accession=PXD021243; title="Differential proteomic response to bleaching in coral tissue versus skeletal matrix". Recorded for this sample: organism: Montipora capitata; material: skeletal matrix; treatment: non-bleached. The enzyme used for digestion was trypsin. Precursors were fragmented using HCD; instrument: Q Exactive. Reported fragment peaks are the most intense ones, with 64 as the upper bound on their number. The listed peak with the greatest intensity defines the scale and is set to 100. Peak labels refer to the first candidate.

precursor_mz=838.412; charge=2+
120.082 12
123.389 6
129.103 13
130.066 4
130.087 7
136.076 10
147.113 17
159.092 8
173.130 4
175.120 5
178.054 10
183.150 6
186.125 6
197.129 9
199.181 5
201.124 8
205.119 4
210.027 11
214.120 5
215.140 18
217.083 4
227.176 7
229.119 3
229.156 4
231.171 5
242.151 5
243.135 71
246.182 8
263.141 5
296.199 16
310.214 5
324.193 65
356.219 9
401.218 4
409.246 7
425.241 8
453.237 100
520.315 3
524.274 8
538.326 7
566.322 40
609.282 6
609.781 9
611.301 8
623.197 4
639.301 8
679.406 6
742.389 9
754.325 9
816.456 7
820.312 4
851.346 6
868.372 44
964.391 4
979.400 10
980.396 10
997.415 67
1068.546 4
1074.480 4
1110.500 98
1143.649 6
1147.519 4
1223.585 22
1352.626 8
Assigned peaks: 129.103 y1-H2O | 130.087 y1-NH3 | 136.076 imm(Y) | 147.113 y1 | 199.181 IL-CO internal | 215.140 IE-CO internal | 227.176 IL internal | 229.156 y2-NH3 | 243.135 IE internal | 246.182 y2 | 263.141 YV internal | 296.199 a3 | 324.193 b3 | 356.219 IEI internal | 409.246 y3 | 425.241 a4 | 453.237 b4 | 524.274 y4 | 538.326 a5 | 566.322 b5 | 639.301 y5 | 679.406 b6 | 754.325 y6 | 851.346 y7-NH3 | 868.372 y7 | 979.400 y8-H2O | 980.396 y8-NH3 | 997.415 y8 | 1110.500 y9 | 1223.585 y10 | 1352.626 y11
Leading candidate: [Gln->pyro-Glu]-QVIEILENDDDYVK
Conf.: near certain, 99%
Runners-up: none
Molecular formula: C74H114N16O28; Monoisotopic mass: 1674.7988 Da; Cleavages seen: 11 of 13; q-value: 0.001; Measured neutral mass: 1674.809 Da; Order taken from the database: Q1-I3